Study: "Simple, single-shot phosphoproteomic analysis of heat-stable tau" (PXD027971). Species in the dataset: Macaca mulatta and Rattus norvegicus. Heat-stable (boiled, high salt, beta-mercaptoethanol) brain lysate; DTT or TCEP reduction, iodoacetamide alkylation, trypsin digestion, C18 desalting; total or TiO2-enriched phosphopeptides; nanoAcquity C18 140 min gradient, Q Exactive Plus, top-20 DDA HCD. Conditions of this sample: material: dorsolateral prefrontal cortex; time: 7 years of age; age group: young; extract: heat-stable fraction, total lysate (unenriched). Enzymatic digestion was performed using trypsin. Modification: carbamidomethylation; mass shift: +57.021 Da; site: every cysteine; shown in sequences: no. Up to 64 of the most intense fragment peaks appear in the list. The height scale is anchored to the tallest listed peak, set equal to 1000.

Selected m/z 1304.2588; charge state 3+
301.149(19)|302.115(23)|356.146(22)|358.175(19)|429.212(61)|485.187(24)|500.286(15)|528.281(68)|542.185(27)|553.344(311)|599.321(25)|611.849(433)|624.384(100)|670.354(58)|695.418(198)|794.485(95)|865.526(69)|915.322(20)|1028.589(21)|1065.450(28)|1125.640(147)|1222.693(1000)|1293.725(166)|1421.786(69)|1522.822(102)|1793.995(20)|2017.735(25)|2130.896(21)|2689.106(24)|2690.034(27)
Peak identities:
1222.693  y12
611.849  y12++
553.344  y5
695.418  y7
1293.725  y13
1125.640  y11
1522.822  y15
624.384  y6
794.485  y8
1421.786  y14
865.526  y9
528.281  PPYAV internal
429.212  APPY internal
542.185  b4-H2O
599.321  PPYAVA internal
485.187  PEEE internal
2689.106  b25
302.115  WD internal
356.146  PEE internal
1028.589  y10
915.322  b7
1793.995  y18
301.149  TQA internal
358.175  PPY internal
Proposed peptide: EEWDPEEEEGGYHGDEGATGTITQAPPYAVAAPPLAR - high
PTMs: none
Molecular formula: C171H248N44O62
Error: -1.5 ppm
Share of listed intensity explained: 95%
Bonds covered: 13 of 36
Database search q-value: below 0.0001
Species: Macaca mulatta
Precursor neutral mass: 3909.755 Da
Stretches of unproven order: E1-E7, E8-T19, G20-I22, P33-R37